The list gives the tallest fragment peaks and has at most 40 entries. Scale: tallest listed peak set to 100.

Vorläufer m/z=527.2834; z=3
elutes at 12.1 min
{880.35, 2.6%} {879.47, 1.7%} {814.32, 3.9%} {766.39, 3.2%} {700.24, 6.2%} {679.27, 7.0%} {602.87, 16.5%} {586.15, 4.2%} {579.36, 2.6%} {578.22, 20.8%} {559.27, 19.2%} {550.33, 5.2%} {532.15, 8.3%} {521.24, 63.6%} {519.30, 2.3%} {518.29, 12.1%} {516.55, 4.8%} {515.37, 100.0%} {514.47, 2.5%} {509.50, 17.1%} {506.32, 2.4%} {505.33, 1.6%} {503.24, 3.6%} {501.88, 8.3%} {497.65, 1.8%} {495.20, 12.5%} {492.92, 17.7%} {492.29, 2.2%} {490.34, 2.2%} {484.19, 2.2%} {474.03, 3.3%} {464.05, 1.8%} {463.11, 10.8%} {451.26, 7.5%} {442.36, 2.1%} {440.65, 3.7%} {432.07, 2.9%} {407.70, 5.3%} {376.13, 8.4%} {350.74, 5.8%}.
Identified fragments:
* 376.13 = y1
* 463.11 = y2
* 578.22 = y3
* 679.27 = y4
* 766.39 = y5
* 880.35 = y6
* 440.65 = y6²⁺
* 532.15 = b3
* 700.24 = b5
* 350.74 = b5²⁺
* 814.32 = b6
* 407.70 = b6²⁺
* 451.26 = b7²⁺
* 501.88 = b8²⁺
* 559.27 = b9²⁺
* 602.87 = b10²⁺
* 492.92 = b8-H2O²⁺
* 521.24 = parent-H2O³⁺
* 464.05 = y2 M+1
* 579.36 = y3 M+1
Candidate: [+229.1629]-SSQPANSTDSK[+229.1629]
Match confidence: 99%
Other candidates: none close
Modified residues: a TMT 6/10/11-plex tag on the N-terminus and a TMT 6/10/11-plex tag on K11 | Error: +1.8 ppm | Backbone bonds with an ion: 7 of 10 | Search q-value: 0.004 | Protein match: SH3 and multiple ankyrin repeat domains protein 2 (Shank2, Q80Z38) | Position in protein: 1078-1088 | Species: Mus musculus | Precursor neutral mass: 1578.828 Da | Specificity: one end was not made by the enzyme

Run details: The study's record names Homo sapiens and Mus musculus. Peptides were produced with trypsin as the protease. Fragmentation used: CID. Fragment masses are of low resolution, good to about 0.5 m/z.